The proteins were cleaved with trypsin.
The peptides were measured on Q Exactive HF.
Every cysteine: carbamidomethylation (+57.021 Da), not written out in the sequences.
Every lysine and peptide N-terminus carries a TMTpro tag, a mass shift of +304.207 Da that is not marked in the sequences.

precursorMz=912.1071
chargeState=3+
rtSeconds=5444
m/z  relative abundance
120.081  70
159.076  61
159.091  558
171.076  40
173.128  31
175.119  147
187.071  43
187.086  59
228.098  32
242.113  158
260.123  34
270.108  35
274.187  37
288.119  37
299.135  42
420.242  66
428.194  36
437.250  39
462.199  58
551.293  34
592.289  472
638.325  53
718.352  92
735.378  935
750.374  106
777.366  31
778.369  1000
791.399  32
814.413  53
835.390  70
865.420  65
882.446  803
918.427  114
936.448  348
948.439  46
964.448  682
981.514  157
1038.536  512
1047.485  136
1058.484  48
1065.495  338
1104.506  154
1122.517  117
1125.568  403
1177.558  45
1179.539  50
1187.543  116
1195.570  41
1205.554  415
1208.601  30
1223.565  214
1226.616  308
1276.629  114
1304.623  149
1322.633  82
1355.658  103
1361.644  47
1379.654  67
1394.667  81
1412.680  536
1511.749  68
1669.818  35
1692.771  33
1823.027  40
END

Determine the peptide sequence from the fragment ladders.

Neutral mass 2733.299 Da (precursor m/z 912.1071, 3+).

Reading the y ions from the C-terminus, with water plus a proton (19.018) as the start:
y1 175.119: +156.101 = R
y2 274.187: +99.068 = V
y3 437.250: +163.063 = Y
y4 551.293: +114.043 = N
y5 638.325: +87.032 = S
y6 735.378: +97.053 = P
y7 882.446: +147.068 = F
y8 981.514: +99.068 = V
y9 1038.536: +57.022 = G
y10 1125.568: +87.032 = S
y11 1226.616: +101.048 = T
y12 1355.658: +129.042 = E
y13 1412.680: +57.022 = G
y14 1511.749: +99.069 = V
y16 1669.818: +158.069 = a gap that fits A + S, or G + T (order open)
From the final y ion to the full peptide (MH+): 1064.49 = residues left unassigned

b series, read from the N-terminus, beginning at a proton (1.007):
b1 420.242: +419.235 = D with the terminal +304.21
b3 592.289: +172.047 = a gap that fits D + G (order open)
b4 778.369: +186.080 = W
b5 964.448: +186.079 = W
b6 1065.495: +101.047 = T
b7 1122.517: +57.022 = G
b8 1223.565: +101.048 = T
b9 1322.633: +99.068 = V
b10 1379.654: +57.021 = G

Putting the steps together: D[gap 172.047]WWTGTVGETSGVFPSNYVR. This is not a full sequence.

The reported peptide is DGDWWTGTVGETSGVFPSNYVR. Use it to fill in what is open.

172.047 = GD (calculated 172.048)
Calculated mass 2733.300 Da; observed 2733.299 Da.

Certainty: 99%
Peak identities: 175.119 y1, 274.187 y2, 437.250 y3, 551.293 y4, 638.325 y5, 735.378 y6, 882.446 y7, 981.514 y8, 1038.536 y9, 1125.568 y10, 1226.616 y11, 1355.658 y12, 1412.680 y13, 1511.749 y14, 1669.818 y16, 420.242 b1, 592.289 b3, 778.369 b4, 964.448 b5, 1065.495 b6, 1122.517 b7, 1223.565 b8, 1322.633 b9, 1379.654 b10, 718.352 y6-NH3, 865.420 y7-NH3, 1208.601 y11-H2O, 1394.667 y13-H2O, 1047.485 b6-H2O, 1104.506 b7-H2O, 1205.554 b8-H2O, 1304.623 b9-H2O, 1361.644 b10-H2O, 750.374 a4, 936.448 a5, 1195.570 a8, 159.076 int TG, 187.071 int GE, 242.113 int TGT-H2O, 260.123 int TGT, 270.108 int GET-H2O, 288.119 int GET, 299.135 int PSN, 462.199 int PSNY, 120.081 Imm-F, 159.091 Imm-W